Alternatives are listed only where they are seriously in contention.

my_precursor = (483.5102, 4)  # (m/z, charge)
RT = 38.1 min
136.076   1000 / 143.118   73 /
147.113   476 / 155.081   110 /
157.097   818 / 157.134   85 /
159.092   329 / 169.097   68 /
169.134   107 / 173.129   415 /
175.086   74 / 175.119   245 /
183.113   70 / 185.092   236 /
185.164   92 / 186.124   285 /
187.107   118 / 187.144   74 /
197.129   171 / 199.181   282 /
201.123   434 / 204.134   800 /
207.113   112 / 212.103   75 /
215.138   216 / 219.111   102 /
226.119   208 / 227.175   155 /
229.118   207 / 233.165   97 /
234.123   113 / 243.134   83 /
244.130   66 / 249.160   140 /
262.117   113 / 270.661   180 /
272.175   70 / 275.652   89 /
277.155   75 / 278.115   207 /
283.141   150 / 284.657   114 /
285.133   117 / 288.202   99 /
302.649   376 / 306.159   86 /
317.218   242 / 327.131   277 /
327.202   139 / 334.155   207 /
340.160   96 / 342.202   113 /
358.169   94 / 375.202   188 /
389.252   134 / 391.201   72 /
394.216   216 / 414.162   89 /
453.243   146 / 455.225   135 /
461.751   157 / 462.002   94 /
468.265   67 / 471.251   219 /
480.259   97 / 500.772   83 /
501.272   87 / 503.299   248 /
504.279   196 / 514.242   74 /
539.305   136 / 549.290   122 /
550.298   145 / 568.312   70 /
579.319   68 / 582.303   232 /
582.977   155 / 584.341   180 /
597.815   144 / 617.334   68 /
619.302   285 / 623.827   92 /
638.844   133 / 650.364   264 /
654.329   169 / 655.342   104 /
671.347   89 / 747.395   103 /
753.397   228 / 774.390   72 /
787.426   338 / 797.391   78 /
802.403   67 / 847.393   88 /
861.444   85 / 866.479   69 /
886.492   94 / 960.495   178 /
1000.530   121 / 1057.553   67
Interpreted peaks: y1 at 147.113 | y2 at 204.134 | y3 at 317.218 | y4 at 503.299 | y5 at 650.364 | y6 at 787.426 | y6^2 at 394.216 | y7 at 886.492 | y8 at 1000.530 | y8^2 at 500.772 | y9^2 at 582.303 | y10^2 at 638.844 | y15^3 at 582.977 | y16^4 at 461.751 | b2 at 185.092 | b5 at 414.162 | b7 at 655.342 | y2-H2O at 186.124 | y2-NH3 at 187.107 | a2 at 157.097 | PGG internal at 212.103 | PGGD internal at 327.131 | GGDK internal at 358.169 | PGGDK internal at 455.225 | YNVH internal at 514.242 | PGGDKL internal at 568.312 | immonium Y at 136.076 | immonium W at 159.092 | y16^4 iso1 at 462.002 | y8^2 iso1 at 501.272
Likeliest peptide: SPGGDKLLYNVHFWIGK
Conf.: confident
Alternative assignments: nothing close
Modifications: none; Elemental formula: C92H135N23O23; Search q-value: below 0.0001; Precursor neutral mass: 1930.012 Da
Further peaks fit a co-eluting peptide: NFIIDQVDDTLR [z=3] - y1 at 175.119 | b2 at 262.117 | y2 at 288.202 | b3 at 375.202 | y3 at 389.252 | y4 at 504.279 | y5 at 619.302

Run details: Biological source: Echinococcus multilocularis. Sample details: material: metacestode vesicle tissue; method: nanoLC C18, Q Exactive, data-dependent label-free. The enzyme used for digestion was trypsin. The method of fragmentation was HCD.